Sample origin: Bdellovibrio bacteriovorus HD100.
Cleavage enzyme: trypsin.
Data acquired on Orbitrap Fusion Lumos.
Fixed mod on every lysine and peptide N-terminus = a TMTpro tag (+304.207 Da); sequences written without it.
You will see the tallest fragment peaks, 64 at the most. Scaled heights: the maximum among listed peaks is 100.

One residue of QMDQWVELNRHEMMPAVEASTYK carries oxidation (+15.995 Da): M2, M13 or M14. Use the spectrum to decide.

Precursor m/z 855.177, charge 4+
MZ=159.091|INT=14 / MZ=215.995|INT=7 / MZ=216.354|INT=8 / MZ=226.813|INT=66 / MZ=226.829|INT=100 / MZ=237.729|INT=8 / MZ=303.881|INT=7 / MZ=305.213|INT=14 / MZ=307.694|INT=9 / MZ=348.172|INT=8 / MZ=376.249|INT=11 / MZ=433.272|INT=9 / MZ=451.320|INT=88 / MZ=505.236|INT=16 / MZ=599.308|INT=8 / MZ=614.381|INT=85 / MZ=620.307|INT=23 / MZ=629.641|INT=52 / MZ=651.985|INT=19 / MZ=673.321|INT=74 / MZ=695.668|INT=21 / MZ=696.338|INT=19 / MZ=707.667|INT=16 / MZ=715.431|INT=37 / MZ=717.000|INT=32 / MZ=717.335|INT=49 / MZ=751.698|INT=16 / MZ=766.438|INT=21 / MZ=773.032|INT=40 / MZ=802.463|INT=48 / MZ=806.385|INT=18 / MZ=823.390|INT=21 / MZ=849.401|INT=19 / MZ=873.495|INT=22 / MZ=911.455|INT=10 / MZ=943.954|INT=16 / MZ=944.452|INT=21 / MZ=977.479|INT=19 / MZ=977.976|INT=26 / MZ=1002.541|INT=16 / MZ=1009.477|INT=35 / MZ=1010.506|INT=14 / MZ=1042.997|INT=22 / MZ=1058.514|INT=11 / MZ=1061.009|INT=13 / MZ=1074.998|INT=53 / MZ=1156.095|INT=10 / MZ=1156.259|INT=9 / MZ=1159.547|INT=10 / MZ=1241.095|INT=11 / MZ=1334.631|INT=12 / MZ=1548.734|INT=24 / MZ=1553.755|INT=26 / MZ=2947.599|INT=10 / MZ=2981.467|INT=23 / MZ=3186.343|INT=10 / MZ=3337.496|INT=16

QM(ox)DQWVELNRHEMMPAVEASTYK, with M2 as the site. The assignment to M2 agrees with b12 3+ at 629.641, b4 at 823.390 and b12 2+ at 943.954, while the assignment to M13 does not. It is M2, and not M14, that fits b12 3+ at 629.641, b13 3+ at 673.321 and b5 at 1009.477.

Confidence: 99%
Peak assignments: imm(W) (159.091), cleaved tag (305.213), y2 2+ (307.694), b1 (433.272), y1 (451.320), y2 (614.381), b12 3+ (629.641), b13 3+ (673.321), y3 (715.431), b14 3+ (717.000), b14 3+ iso1 (717.335), b16 3+ (773.032), y4 (802.463), b4 (823.390), y5 (873.495), b12 2+ (943.954), b12 2+ iso1 (944.452), y6 (1002.541), b5 (1009.477), b14 2+ (1074.998)